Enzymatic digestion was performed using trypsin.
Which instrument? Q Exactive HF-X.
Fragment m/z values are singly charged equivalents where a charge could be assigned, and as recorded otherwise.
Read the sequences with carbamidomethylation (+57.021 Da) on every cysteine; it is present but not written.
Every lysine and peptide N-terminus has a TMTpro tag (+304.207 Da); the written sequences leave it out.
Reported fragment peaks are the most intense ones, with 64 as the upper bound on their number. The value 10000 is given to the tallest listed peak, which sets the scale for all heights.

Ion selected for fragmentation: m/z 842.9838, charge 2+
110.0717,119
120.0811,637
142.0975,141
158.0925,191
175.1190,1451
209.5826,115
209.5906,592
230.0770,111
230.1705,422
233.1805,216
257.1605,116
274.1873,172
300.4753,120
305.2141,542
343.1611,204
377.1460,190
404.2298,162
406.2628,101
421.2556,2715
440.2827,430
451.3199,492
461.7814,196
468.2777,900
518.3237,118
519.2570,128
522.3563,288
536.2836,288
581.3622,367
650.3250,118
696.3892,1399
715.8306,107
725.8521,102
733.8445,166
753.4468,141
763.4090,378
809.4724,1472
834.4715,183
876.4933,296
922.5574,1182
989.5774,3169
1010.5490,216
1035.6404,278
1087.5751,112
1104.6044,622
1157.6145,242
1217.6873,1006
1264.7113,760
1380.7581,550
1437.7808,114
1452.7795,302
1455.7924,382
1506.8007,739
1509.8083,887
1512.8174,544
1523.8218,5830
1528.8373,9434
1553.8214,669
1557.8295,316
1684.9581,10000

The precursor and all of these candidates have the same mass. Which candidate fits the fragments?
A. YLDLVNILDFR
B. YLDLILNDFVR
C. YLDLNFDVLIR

Choice B (YLDLILNDFVR). Count of matched b and y ions: 9 for A, 17 for B and 9 for C.

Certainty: 0.99
Explained peaks: precursor = 1684.9581 | y8 = 989.5774 | y3 = 421.2556 | b4 = 809.4724 | y1 = 175.1190 | b3 = 696.3892 | b5 = 922.5574 | y10 = 1217.6873 | b1 = 468.2777 | b8 = 1264.7113 | imm(F) = 120.0811 | y9 = 1104.6044 | cleaved tag = 305.2141 | a1 = 440.2827 | y6 = 763.4090 | b2 = 581.3622 | y7 = 876.4933 | y4 = 536.2836 | b6 = 1035.6404 | internal LND = 343.1611 | y1-NH3 = 158.0925 | internal NDF = 377.1460 | precursor-NH3²⁺ = 834.4715 | y2 = 274.1873 | y3-NH3 = 404.2298 | y4-NH3 = 519.2570 | y5 = 650.3250 | y2-NH3 = 257.1605 | y9-NH3 = 1087.5751